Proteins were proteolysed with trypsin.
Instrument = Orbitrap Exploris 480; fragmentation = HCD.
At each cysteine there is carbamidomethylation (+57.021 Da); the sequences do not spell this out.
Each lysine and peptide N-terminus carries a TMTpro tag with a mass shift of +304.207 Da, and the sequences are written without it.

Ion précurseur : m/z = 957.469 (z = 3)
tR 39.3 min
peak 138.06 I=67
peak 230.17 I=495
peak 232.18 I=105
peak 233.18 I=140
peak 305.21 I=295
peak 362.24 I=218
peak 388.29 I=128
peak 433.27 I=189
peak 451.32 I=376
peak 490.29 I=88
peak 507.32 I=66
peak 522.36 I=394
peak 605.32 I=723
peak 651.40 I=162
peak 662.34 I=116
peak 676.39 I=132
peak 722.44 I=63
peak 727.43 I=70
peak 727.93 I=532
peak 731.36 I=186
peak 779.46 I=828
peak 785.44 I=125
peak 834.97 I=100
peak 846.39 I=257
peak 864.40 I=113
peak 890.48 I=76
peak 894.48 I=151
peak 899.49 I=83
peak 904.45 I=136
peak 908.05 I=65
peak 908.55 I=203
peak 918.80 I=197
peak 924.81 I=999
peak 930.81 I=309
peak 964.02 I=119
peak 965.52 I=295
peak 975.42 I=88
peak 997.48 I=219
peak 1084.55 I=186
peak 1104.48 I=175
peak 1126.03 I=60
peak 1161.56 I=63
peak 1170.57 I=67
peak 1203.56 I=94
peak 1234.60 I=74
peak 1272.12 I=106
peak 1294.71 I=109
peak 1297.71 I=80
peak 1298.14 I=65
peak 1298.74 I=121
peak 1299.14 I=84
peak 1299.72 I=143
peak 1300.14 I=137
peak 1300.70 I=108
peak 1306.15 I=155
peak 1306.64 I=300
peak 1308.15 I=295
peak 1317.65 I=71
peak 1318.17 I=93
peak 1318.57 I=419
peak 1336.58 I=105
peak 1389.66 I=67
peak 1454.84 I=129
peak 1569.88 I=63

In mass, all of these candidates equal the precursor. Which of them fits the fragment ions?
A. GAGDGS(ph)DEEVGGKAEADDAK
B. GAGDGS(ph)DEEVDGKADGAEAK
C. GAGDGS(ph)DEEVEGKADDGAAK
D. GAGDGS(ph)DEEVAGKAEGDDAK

B = GAGDGS(ph)DEEVDGKADGAEAK. b and y ions matched to peaks: 12 for A, 19 for B, 12 for C and 12 for D.

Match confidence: very high, 99%
Interpreted peaks: 305.21 tag ion | 362.24 b1 | 433.27 b2 | 451.32 y1 | 490.29 b3 | 522.36 y2 | 605.32 b4 | 651.40 y3 | 662.34 b5 | 676.39 internal DGKA | 722.44 y4 | 727.93 y9++ | 731.36 b6-H3PO4 | 779.46 y5 | 785.44 y10++ | 834.97 y11++ | 846.39 b7-H3PO4 | 894.48 y6 | 899.49 y12++ | 904.45 b13-H3PO4++ | 924.81 precursor-H3PO4+++ | 964.02 y13++ | 965.52 y7 | 997.48 b15-H3PO4++ | 1084.55 y16-H3PO4++ | 1104.48 b9-H3PO4 | 1126.03 b18-H3PO4++ | 1161.56 b19-H3PO4++ | 1170.57 y18-H3PO4++ | 1318.57 b11-H3PO4 | 1454.84 y9 | 1569.88 y10